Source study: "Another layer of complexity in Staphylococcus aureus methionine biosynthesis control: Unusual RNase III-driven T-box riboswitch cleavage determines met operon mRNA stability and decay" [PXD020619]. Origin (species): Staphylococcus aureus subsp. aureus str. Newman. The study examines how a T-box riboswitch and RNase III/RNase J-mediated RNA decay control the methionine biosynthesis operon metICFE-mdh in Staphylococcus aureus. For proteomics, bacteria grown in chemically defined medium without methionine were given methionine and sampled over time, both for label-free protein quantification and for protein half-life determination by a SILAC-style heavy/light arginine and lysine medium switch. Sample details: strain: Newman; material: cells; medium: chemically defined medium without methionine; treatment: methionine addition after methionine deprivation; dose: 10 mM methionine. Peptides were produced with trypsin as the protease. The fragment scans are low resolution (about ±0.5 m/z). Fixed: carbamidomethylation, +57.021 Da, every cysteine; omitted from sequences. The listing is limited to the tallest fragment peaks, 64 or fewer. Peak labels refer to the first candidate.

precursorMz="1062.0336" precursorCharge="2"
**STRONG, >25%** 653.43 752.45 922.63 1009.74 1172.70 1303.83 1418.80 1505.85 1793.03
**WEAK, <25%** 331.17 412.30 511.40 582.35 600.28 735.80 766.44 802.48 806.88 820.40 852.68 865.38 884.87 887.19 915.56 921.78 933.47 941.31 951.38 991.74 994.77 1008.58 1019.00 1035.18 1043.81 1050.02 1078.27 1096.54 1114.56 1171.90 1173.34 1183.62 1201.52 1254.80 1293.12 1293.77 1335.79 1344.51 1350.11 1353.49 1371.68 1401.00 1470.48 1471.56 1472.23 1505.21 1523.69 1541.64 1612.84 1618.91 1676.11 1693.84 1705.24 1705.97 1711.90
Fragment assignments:
331.17: b(3)
412.30: y(4)
511.40: y(5)
582.35: y(6)
600.28: b(6)-H2O
653.43: y(7)
752.45: y(8)
802.48: b(8)-H2O
820.40: b(8)
922.63: y(10)
933.47: b(9)-H2O
951.38: b(9)
991.74: y(11)-H2O
1009.74: y(11)
1096.54: b(10)-H2O
1114.56: b(10)
1172.70: y(12)
1183.62: b(11)-H2O
1201.52: b(11)
1303.83: y(13)
1371.68: b(13)
1418.80: y(14)
1505.85: y(15)
1523.69: b(15)-H2O
1541.64: b(15)
1612.84: b(16)
1618.91: y(16)
1693.84: b(17)-H2O
1705.97: y(17)
1711.90: b(17)
1793.03: y(18)
Candidates, best first:
- CAVSSLSDMYSGIVAAVGSLK(+8.01): confident
PTMs: a heavy SILAC label on K21
Chemical formula: C84[13C]6H151N21[15N]2O31S2
Precursor mass error: -0.2 ppm
Matched intensity: 72%
Bond coverage: 14 of 20
Species: Staphylococcus aureus
Measured neutral mass: 2122.053 Da
Residues whose order the peaks leave open: C1-V3, G12-I13, G18-K21